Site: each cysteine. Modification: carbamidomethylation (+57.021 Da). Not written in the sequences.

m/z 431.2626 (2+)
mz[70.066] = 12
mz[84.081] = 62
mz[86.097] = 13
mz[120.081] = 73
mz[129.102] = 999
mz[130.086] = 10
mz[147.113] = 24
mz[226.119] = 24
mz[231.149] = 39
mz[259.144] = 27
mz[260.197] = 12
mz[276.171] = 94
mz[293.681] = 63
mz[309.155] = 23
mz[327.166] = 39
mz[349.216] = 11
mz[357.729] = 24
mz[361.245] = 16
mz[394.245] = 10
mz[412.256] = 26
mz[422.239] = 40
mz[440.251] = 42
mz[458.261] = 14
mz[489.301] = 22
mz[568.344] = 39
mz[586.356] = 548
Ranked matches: {"FKPGATLK": "firm, 99%"}
Modifications: none | Monoisotopic mass: 860.5120 Da | Error: -1.6 ppm | Intensity explained: 93% | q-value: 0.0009 | Residues the ladder does not order: G4-A5
Annotation: y1-18 129.102, y6 586.356, b2 276.171, imm F 120.081, y6^2 293.681, imm K-17 84.081, int PGATL 440.251, int PGAT 327.166, y6-18 568.344, b2-17 259.144, y7^2 357.729, int PGA 226.119, y1 147.113, y5 489.301, y3 361.245, imm L/I 86.097, y2 260.197, imm P 70.066, y7-17^2 349.216, y1-17 130.086

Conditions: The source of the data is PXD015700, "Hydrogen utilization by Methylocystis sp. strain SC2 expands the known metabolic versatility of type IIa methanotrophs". The sample material stems from Methylocystis hydrogenophila. Conditions of this sample: strain: SC2; material: cells. Digestion protease: trypsin. The measurements were made on Q Exactive.